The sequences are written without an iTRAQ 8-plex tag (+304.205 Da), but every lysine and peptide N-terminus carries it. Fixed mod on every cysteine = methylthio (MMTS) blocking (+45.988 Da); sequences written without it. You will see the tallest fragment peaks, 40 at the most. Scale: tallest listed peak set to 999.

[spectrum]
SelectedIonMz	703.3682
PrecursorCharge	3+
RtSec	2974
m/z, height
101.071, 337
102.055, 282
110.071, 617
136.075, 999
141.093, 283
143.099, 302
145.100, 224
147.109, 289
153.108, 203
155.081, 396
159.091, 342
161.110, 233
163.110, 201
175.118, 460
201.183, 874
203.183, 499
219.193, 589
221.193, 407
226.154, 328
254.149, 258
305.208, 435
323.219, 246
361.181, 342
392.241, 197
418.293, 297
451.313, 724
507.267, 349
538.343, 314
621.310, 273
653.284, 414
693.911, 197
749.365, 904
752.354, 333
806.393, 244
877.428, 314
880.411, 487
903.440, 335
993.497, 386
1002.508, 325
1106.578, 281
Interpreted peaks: 175.12 (y1+), 361.18 (y3+), 653.28 (y5+), 752.35 (y6+), 880.41 (y7+), 993.50 (y8+), 1106.58 (y9+), 392.24 (b1+), 507.27 (b2+), 621.31 (b3+), 749.37 (b4+), 903.44 (b6+), 1002.51 (b7+), 254.15 (int PGV), 101.07 (Q immonium), 102.06 (E immonium), 136.08 (Y immonium), 305.21 (whole tag)
First choice: SDNQPGVLIQVYEGER
Assignment confidence: 0.99
Alternatives: nothing close
Modifications: only the fixed ones
Chemical formula: C84[13C]7H146N25[15N]O31
Theoretical neutral mass: 2107.0853 Da
Mass error: -1.2 ppm
Intensity explained: 48%
Bonds covered: 12 of 15
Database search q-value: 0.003
Precursor neutral mass: 2107.083 Da
Specificity: one end was not made by the enzyme
Order taken from the database: P5-G6, Y12-E13, G14-E15

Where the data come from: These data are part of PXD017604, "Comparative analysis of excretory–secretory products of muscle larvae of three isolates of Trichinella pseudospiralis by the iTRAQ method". Sample organism: Trichinella pseudospiralis. Sample details: material: excretory-secretory products of muscle larvae; time: muscle larva stage; isolates mixed: USA, Australia, Russia (2 channels each). Digestion was done with trypsin. Measurements were performed with Q Exactive as the instrument.